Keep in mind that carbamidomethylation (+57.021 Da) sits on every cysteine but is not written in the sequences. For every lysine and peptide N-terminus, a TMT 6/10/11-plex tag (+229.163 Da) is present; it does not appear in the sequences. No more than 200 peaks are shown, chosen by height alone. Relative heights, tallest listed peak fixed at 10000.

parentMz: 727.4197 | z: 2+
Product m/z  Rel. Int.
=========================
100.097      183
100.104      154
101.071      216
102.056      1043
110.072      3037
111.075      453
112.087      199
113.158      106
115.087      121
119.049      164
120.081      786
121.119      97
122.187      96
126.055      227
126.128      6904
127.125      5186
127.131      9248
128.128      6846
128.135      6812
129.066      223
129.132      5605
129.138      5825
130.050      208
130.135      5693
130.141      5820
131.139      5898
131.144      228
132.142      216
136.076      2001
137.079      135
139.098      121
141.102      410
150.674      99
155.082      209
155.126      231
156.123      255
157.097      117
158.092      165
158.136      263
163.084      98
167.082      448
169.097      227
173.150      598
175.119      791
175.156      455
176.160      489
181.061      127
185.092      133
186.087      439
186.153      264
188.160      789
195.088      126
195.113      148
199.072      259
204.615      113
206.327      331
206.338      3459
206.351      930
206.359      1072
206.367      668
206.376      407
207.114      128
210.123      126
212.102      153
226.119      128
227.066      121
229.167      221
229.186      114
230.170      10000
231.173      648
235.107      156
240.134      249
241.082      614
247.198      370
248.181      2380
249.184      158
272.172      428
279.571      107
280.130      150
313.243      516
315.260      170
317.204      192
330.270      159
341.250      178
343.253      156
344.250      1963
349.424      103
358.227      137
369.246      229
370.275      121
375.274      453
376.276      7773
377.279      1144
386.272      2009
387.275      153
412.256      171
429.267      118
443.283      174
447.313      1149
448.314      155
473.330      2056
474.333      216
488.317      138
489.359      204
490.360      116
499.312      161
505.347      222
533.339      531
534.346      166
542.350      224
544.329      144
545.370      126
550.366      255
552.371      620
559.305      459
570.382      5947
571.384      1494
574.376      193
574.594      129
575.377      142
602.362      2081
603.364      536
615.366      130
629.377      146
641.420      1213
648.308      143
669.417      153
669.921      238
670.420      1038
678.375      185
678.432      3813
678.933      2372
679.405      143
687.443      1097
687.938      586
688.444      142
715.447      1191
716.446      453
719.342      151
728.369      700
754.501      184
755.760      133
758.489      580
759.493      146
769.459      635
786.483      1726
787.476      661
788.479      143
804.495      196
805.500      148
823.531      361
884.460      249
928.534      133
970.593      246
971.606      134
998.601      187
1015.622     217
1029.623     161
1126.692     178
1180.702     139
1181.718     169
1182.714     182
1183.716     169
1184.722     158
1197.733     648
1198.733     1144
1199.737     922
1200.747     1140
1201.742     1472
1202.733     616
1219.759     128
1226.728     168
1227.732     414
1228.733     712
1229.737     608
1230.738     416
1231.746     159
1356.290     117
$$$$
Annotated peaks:
376.28,y1
473.33,y2
570.38,y3
641.42,y4
754.50,y5
386.27,b1
533.34,b2
884.46,b5
552.37,y3-H2O
369.25,y5-NH3^2
823.53,y6-H3PO4
970.59,y7-H3PO4
602.36,b3-H3PO4
715.45,b4-H3PO4
358.23,b4-H3PO4^2
786.48,b5-H3PO4
505.35,a2
678.43,parent-H3PO4^2
112.09,imm R-NH3
120.08,imm F
230.17,whole tag
126.13,reporter ion
127.13,reporter ion
127.13,reporter ion
128.13,reporter ion
128.14,reporter ion
129.13,reporter ion
129.14,reporter ion
130.14,reporter ion
130.14,reporter ion
131.14,reporter ion
131.14,reporter ion
132.14,reporter ion iso1
231.17,whole tag iso1
377.28,y1 iso1
387.28,b1 iso1
474.33,y2 iso1
534.35,b2 iso1
571.38,y3 iso1
603.36,b3-H3PO4 iso1
678.93,parent-H3PO4^2 iso1
716.45,b4-H3PO4 iso1
787.48,b5-H3PO4 iso1
788.48,b5-H3PO4 iso2
971.61,y7-H3PO4 iso1
Candidates, best first:
- RFS[+79.9663]LAPPK: 99%
Modified residues: phosphorylation on S3
Molecular formula: C59[13C]8H111N14[15N]2O17P
Monoisotopic mass: 1452.8260 Da
Precursor error: -0.8 ppm
Share of listed intensity explained: 68%
Cleavages seen: 7 of 7
Taxon: Homo sapiens

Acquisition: The sample comes from Homo sapiens. Sample details: strain: MCF-7; material: cells; mixed conditions: estrogen; estrogen plus rapamycin. The instrument used was Q Exactive.